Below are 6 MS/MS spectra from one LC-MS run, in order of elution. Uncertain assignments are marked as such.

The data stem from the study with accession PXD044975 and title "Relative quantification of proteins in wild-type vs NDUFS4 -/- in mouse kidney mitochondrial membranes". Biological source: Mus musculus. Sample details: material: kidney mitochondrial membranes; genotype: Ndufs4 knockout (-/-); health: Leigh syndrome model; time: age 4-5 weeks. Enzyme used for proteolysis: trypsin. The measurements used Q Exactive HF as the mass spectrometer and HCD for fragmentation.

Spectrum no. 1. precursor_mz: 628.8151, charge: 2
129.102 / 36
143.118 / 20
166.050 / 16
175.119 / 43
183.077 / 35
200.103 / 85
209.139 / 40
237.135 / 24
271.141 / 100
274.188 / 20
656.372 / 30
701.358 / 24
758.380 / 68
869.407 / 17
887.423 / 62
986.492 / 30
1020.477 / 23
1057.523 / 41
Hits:
1. AQAVEGPSENVR (prob. 0.99)
Elemental formula: C51H85N17O20
Intensity explained: 74%
Protein: Cytochrome b-c1 complex subunit 1, mitochondrial (Uqcrc1, Q9CZ13)
Position in protein: 198-209
Assignments:
ion	m/z
y1	175.119
b2-NH3	183.077
b2	200.103
b3	271.141
y2	274.188
y6	701.358
y7	758.380
b9	869.407
y8	887.423
y9	986.492
y10	1057.523

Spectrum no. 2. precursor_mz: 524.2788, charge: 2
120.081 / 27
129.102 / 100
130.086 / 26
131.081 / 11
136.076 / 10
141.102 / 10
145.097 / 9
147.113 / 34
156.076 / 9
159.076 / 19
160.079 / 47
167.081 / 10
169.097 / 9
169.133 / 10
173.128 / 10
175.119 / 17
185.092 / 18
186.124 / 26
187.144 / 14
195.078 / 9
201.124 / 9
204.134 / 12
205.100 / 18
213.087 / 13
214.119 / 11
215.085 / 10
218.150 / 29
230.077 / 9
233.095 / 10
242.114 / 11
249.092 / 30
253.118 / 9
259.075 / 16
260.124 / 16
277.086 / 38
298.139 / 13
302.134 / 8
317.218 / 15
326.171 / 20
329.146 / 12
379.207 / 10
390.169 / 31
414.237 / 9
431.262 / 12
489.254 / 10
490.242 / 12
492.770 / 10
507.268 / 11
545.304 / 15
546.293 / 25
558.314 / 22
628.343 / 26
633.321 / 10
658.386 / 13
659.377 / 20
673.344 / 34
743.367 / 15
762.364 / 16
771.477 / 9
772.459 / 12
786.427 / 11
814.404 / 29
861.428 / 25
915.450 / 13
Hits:
1. M(ox)ELINNVAK (prob. 0.99)
Elemental formula: C44H78N12O15S
Intensity explained: 37%
Protein: ATP synthase F(1) complex catalytic subunit beta, mitochondrial (Atp5f1b, P56480)
Position in protein: 217-225
Assignments:
ion	m/z
y1-H2O	129.102
y1-NH3	130.086
y1	147.113
y2-NH3	201.124
b2-CH4SO	213.087
y2	218.150
a2	249.092
b2-H2O	259.075
b2	277.086
y3	317.218
b3-CH4SO	326.171
b3	390.169
y4-NH3	414.237
y4	431.262
y5	545.304
y6	658.386
y7	771.477

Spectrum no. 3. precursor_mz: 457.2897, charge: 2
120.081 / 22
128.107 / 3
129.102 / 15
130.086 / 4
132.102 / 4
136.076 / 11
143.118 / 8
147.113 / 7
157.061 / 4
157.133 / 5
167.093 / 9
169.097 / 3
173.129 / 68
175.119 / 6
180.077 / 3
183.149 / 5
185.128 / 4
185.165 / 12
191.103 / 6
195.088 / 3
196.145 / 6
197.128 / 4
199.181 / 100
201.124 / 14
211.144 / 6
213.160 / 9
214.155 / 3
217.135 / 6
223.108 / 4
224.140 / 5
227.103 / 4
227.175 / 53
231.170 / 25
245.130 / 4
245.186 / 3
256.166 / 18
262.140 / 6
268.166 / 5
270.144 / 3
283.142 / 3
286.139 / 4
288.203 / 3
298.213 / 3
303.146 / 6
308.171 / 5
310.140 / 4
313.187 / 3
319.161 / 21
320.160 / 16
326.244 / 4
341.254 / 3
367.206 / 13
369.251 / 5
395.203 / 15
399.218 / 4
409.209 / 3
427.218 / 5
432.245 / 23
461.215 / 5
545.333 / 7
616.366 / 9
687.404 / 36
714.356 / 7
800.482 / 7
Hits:
1. LLAAILGDK (prob. 0.99)
Elemental formula: C42H76N10O12
Intensity explained: 48%
Protein: NADH dehydrogenase [ubiquinone] 1 alpha subcomplex subunit 10, mitochondrial (Ndufa10, Q99LC3)
Position in protein: 40-48
Assignments:
ion	m/z
y1-H2O	129.102
y1-NH3	130.086
y1	147.113
internal LA-CO	157.133
internal LA	185.128
a2	199.181
b2	227.175
internal LAA	256.166
y2	262.140
internal LGD	286.139
b3	298.213
y3	319.161
a4	341.254
b4	369.251
y4	432.245
y5	545.333
y6	616.366
y7	687.404
y8	800.482

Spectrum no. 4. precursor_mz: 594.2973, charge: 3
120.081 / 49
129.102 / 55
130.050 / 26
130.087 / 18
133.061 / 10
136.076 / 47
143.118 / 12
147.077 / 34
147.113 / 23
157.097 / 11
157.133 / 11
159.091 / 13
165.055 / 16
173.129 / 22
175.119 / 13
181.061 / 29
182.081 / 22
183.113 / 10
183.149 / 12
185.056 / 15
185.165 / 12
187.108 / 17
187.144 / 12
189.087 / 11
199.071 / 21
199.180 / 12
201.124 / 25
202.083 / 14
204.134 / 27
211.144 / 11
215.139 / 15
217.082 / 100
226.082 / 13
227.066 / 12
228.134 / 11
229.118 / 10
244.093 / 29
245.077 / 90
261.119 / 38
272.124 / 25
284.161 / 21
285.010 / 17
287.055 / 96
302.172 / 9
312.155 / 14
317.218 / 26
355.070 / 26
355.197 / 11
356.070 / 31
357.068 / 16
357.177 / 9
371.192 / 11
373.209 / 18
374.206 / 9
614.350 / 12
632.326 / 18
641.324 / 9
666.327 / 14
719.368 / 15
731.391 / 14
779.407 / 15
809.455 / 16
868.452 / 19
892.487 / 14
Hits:
1. DEVGVDVAQHVAEDLGK (prob. 0.99)
Elemental formula: C75H121N21O29
Intensity explained: 34%
Protein: Trifunctional enzyme subunit alpha, mitochondrial (Hadha, Q8BMS1)
Position in protein: 589-605
Assignments:
ion	m/z
y1-H2O	129.102
y1-NH3	130.087
y1	147.113
y2-NH3	187.108
y2	204.134
a2	217.082
b2-H2O	227.066
b2	245.077
internal GVD	272.124
y3	317.218
internal VGVD	371.192
y6	632.326
y12²⁺	641.324
y14²⁺	719.368
y7	731.391
y8	868.452

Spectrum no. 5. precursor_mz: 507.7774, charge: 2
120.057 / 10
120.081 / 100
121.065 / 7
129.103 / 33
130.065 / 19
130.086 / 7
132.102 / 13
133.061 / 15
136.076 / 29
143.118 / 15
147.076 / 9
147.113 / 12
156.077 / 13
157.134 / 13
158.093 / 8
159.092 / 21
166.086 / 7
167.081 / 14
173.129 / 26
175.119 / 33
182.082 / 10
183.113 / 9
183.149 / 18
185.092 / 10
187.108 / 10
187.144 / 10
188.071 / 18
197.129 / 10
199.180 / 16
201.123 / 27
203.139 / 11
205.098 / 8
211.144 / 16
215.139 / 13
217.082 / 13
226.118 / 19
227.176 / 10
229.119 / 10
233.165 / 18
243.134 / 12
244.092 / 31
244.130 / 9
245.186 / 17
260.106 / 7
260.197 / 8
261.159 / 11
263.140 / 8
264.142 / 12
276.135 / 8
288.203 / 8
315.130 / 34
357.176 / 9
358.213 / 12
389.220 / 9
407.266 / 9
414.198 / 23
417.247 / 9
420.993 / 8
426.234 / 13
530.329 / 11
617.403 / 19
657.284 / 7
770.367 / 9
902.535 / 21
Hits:
1. DQAVENILL (prob. 0.85)
Elemental formula: C44H75N11O16
Intensity explained: 14%
Protein: Serpin H1 (Serpinh1, P19324)
Position in protein: 60-68
Assignments:
ion	m/z
y1	132.102
y2-H2O	227.176
b2	244.092
y2	245.186
b3	315.130
b4	414.198
b6	657.284
b7	770.367

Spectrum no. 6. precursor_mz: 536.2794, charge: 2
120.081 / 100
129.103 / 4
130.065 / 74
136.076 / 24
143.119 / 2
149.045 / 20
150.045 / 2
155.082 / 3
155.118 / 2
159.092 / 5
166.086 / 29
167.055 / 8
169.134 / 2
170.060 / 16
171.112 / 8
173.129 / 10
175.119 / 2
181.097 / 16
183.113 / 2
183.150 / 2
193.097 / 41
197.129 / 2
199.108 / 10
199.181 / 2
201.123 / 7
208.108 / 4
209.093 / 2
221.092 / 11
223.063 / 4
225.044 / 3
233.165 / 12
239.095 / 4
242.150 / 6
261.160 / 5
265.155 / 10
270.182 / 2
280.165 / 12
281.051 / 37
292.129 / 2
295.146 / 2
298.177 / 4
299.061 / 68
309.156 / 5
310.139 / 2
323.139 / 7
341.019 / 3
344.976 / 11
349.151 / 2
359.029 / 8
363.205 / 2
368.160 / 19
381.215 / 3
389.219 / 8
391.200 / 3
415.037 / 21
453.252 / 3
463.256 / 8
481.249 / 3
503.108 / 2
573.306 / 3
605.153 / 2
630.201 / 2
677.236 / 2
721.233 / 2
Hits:
1. GYFIQPTVF (prob. 0.70)
Assignments:
ion	m/z
immonium F	120.081
immonium Y	136.076
y1	166.086
a2	193.097
b2	221.092
y2	265.155
internal PTV-H2O	280.165
internal PTV	298.177
b3	368.160
internal FIQ	389.219
a4	453.252
y4	463.256
b4	481.249
y5-H2O	573.306